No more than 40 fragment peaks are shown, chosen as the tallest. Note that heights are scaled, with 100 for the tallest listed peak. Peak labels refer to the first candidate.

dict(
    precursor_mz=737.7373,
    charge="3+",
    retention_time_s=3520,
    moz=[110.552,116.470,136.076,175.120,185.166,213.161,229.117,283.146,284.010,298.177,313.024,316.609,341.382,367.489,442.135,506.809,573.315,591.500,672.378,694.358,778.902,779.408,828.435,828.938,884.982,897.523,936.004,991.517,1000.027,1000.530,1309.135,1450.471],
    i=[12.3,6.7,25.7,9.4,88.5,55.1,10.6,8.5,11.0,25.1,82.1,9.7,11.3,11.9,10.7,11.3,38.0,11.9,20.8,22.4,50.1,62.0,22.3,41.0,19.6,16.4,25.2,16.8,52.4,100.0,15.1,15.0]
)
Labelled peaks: y1 = 175.120, y6 = 573.315, y7 = 672.378, y14++ = 778.902, y15++ = 828.435, y16++ = 884.982, y18++ = 1000.027, b2 = 213.161, y18-NH3++ = 991.517, a2 = 185.166, internal-VE = 229.117, immonium Y = 136.076, y14++ iso1 = 779.408, y15++ iso1 = 828.938, y18++ iso1 = 1000.530
Peptide: LVETLVAVYRMTYVGVGANR (90%)
Chemical formula: C99H163N27O28S
Source protein: Alsin (ALS2, Q96Q42)
Residues: 1386-1405
Protein's organism: Homo sapiens
Observed mass: 2210.190 Da
Order not shown by the fragments: L1-V2, E3-T4, A7-Y13, G15-N19

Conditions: Organism of origin: Homo sapiens. Enzyme: trypsin. Fragmentation = HCD.